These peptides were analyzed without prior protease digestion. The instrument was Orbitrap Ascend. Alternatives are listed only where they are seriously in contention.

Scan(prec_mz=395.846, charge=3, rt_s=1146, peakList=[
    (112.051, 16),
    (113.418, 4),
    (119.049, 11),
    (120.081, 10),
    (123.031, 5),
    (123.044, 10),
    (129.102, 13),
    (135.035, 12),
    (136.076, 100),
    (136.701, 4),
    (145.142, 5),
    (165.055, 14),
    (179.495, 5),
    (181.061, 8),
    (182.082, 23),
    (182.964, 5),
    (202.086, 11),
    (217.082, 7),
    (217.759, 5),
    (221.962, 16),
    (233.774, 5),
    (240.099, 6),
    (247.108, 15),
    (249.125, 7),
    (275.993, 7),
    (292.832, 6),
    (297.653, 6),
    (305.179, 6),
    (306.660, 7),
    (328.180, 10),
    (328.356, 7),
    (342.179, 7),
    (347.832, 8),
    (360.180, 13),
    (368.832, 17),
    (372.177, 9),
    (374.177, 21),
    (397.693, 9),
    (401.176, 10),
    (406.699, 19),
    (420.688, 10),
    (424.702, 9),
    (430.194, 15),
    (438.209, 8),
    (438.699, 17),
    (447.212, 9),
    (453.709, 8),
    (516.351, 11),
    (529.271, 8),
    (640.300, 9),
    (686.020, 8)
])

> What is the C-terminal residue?
The residue is tyrosine (Y).

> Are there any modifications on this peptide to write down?
Yes, the peptide has oxidation on M5.

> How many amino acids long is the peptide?
A total of 9 residues.

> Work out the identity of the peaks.
y1 +Y 182.082; b3 +DER 401.176; b4 +K 529.271; b6(2+) +M[+15.9949]A 374.177; b7(2+) +E 438.699; a2 217.082; imm Y 136.076

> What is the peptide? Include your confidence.
DERKM[+15.9949]AEQY [0.99]

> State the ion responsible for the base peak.
Ion: imm Y. m/z: 136.076. Corresponds to the immonium ion of tyrosine.

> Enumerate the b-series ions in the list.
b3, b4, b6 and b7.